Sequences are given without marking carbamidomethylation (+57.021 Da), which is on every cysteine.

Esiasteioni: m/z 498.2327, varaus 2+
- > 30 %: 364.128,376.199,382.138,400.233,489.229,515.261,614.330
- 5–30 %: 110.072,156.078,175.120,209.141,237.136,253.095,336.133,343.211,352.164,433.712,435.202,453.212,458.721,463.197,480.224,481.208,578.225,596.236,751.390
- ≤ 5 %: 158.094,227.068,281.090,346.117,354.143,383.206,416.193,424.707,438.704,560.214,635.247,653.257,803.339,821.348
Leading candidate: EDHVDGPAR
Confidence: 0.99
Modified residues: none | Molecular formula: C40H62N14O16 | Theoretical neutral mass: 994.4468 Da | Share of listed intensity explained: 92% | Protein's organism: Rhizobium etli
Interpreted peaks:
110.072 imm H
158.094 y1-17
175.120 y1
209.141 int. HV-28
227.068 b2-18
237.136 int. HV
253.095 int. DH
343.211 y3
352.164 int. DHV
354.143 a3
364.128 b3-18
376.199 y7(2+)
382.138 b3
383.206 y4-17
400.233 y4
424.707 y8-18(2+)
433.712 y8(2+)
453.212 a4
463.197 b4-18
481.208 b4
489.229 precursor-18(2+)
515.261 y5
578.225 b5-18
596.236 b5
614.330 y6
635.247 b6-18
653.257 b6
751.390 y7
803.339 b8-18
821.348 b8

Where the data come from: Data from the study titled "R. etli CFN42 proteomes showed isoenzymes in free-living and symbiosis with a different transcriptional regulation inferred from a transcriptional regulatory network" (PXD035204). This sample is of Rhizobium etli CFN 42 origin. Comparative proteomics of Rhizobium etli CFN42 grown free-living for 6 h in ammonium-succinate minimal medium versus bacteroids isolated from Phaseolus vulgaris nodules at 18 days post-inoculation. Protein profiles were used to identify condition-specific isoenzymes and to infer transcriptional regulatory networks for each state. Proteolytic enzyme: trypsin. Instrument = LTQ; fragmentation = HCD.